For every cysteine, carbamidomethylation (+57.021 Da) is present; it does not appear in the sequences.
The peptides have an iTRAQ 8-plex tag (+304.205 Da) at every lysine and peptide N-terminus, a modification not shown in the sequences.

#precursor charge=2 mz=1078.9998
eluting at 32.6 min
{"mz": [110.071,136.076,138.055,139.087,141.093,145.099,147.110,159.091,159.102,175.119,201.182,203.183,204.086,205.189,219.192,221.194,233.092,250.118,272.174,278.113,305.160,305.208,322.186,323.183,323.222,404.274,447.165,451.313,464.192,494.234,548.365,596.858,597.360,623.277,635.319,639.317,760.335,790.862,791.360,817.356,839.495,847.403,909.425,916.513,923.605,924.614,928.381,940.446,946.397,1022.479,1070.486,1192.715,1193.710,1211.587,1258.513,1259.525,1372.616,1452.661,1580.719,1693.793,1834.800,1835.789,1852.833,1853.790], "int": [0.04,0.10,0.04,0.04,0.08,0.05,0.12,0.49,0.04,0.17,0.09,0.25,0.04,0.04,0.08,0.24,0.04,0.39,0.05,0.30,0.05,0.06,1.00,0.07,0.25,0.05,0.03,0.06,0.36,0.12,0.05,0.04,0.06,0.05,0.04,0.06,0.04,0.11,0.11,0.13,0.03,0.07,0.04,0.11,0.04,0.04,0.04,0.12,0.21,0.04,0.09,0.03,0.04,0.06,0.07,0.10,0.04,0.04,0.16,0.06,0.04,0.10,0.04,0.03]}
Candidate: NYWIGASDEGHEGDFR
Confidence: fairly high, 90%
Modified residues: only the fixed ones; Elemental formula: C88[13C]7H133N26[15N]O31; Share of listed intensity explained: 39%; Protein match: C-type lectin (C7M84_004869, A0A3R7P632); Taxon: Penaeus vannamei; Measured neutral mass: 2155.985 Da; Specificity: one end was not made by the enzyme; Residues whose order the peaks leave open: N1-D8, G13-D14
Assigned peaks: 175.119 is y1; 322.186 is y2; 494.234 is y4; 623.277 is y5; 760.335 is y6; 817.356 is y7; 946.397 is y8; 1211.587 is b8; 305.160 is y2-NH3; 928.381 is y8-H2O; 1258.513 is y12-H2O; 1070.486 is precursor-NH3(2+); 110.071 is Imm-H; 136.076 is Imm-Y; 159.091 is Imm-W; 1259.525 is y12-H2O isotope

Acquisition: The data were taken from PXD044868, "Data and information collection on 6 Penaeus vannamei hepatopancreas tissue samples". The sample originates from Penaeus vannamei. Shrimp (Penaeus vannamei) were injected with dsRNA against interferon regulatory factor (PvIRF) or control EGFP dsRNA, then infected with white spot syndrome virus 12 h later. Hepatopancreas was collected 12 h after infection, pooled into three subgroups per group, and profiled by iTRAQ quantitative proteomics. Sample conditions: material: hepatopancreas; treatment: white spot syndrome virus infection; time: 12 h post infection. Protease: trypsin. The experiment used Q Exactive HF as its mass spectrometer.